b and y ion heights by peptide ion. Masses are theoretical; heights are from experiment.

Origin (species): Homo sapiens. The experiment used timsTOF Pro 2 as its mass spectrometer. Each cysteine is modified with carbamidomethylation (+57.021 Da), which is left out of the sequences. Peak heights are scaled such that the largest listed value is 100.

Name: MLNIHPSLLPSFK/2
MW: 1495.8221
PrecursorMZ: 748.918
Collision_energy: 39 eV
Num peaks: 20
245.132 4 b2
294.181 16 y2
359.175 88 b3
381.213 13 y3
472.259 28 b4
478.266 100 y4
591.350 32 y5
609.318 23 b5
704.434 11 y6
706.370 12 b6
791.466 4 y7
888.519 63 y8
906.487 14 b8
1019.571 13 b9
1025.578 27 y9
1116.623 16 b10
1138.662 4 y10
1203.655 20 b11
1252.705 4 y11
1350.724 9 b12

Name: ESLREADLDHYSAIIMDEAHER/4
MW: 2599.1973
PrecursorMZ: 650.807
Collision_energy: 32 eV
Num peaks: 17
500.729 49 y8^2+
512.258 55 y4
583.775 65 b10^2+
636.306 20 y11^2+
641.300 49 y5
665.307 32 b11^2+
708.823 100 b12^2+
744.342 57 b13^2+
756.327 9 y6
800.884 65 b14^2+
801.374 23 b7
887.368 19 y7
980.459 31 b17^2+
1029.485 36 b9
1080.499 22 b19^2+
1113.536 28 y9
1329.607 11 b11

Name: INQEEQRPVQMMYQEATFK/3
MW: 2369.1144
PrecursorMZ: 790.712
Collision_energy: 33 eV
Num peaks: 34
228.134 66 b2
356.193 49 b3
395.229 55 y3
443.719 29 y7^2+
449.723 71 b7^2+
466.266 13 y4
485.235 34 b4
498.249 36 b8^2+
509.239 33 y8^2+
547.783 54 b9^2+
574.759 14 y9^2+
595.309 30 y5
611.812 100 b10^2+
614.278 45 b5
638.789 39 y10^2+
677.333 30 b11^2+
723.367 41 y6
736.849 19 y12^2+
742.337 38 b6
742.853 20 b12^2+
814.900 42 y13^2+
878.929 24 y14^2+
886.430 40 y7
888.414 16 b14^2+
898.438 27 b7
943.450 26 y15^2+
1007.972 84 y16^2+
1017.471 25 y8
1072.001 52 y17^2+
1094.559 23 b9
1129.022 32 y18^2+
1148.511 25 y9
1276.570 7 y10
1484.698 7 b12

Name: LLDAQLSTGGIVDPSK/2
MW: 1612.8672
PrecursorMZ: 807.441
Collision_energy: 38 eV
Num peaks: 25
227.175 11 b2
234.145 28 y2
331.198 80 y3
342.202 47 b3
413.239 16 b4
446.225 64 y4
541.298 64 b5
545.293 44 y5
654.382 56 b6
658.377 10 y6
715.398 25 y7
741.414 10 b7
772.420 51 y8
842.462 23 b8
873.468 44 y9
899.483 5 b9
960.500 99 y10
1069.589 13 b11
1073.584 100 y11
1168.657 7 b12
1201.642 56 y12
1272.679 10 y13
1283.684 23 b13
1387.706 20 y14
1500.790 7 y15